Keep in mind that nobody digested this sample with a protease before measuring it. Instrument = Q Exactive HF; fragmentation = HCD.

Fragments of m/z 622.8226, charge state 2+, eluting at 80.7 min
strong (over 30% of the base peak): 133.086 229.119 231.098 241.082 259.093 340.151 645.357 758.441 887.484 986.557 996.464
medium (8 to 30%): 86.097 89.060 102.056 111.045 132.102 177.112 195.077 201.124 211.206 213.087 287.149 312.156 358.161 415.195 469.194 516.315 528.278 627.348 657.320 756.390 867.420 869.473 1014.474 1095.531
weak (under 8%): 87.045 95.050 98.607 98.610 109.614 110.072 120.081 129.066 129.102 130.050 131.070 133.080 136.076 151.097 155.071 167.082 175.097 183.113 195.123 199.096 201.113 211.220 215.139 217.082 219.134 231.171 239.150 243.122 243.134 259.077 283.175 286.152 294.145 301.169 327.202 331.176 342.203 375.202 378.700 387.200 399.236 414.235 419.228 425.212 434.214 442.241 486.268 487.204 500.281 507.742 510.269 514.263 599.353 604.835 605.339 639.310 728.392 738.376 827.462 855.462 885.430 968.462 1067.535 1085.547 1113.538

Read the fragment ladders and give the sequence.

A precursor at m/z 622.8226 with charge 2+ means a neutral mass of 1243.631 Da.

The y series is read from the C-terminus and starts from water plus a proton (19.018):
y1 132.102: +113.084 = L/I
y2 231.171: +99.069 = V
y4 516.315: +285.144 = tentatively E + R, or V + W, order unknown
y5 645.357: +129.042 = E
y6 758.441: +113.084 = L/I
y7 887.484: +129.043 = E
y8 986.557: +99.073 = V
Last y ion to MH+: 258.08 = possibly E + E

In the b series, reading runs from the N-terminus and begins at a proton (1.007):
b2 259.093: +258.086 = possibly E + E
b3 358.161: +99.068 = V
b4 487.204: +129.043 = E
b 885.430: +398.226 = a gap, left open
b 1014.474: +129.044 = E
b 1113.538: +99.064 = V
The gap from the last b ion to the whole peptide (MH+, less water) is 113.09, which corresponds to L/I

Given the precursor mass, the b ion at 885.430 and the y ion at 516.315 break bonds that are 156.10 apart: R

The steps fix [gap 258.086]VELEREVL, where a mass stands for residues that they leave open. L stands for leucine or isoleucine, which have the same mass.

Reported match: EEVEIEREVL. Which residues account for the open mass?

- EE: calculated 258.085, observed 258.086
Whole peptide: calculated 1243.630 Da, measured 1243.631.

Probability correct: 99%
Fragment assignments:
immonium L/I	86.097
a1	102.056
y1	132.102
int EV-CO	201.124
int EI-CO	215.139
int EV	229.119
a2	231.098
y2	231.171
b2-H2O	241.082
int EI	243.134
b2	259.093
int ER	286.152
b3-H2O	340.151
y3-H2O	342.203
b3	358.161
int IER	399.236
int ERE	415.195
b7-H2O²⁺	434.214
b4-H2O	469.194
b4	487.204
b8²⁺	507.742
int EREV	514.263
y4	516.315
int EIER	528.278
y5-H2O	627.348
y5	645.357
y6	758.441
b7-H2O	867.420
y7-H2O	869.473
b7	885.430
y7	887.484
y8	986.557
b8-H2O	996.464
b8	1014.474
a9	1085.547
b9-H2O	1095.531
b9	1113.538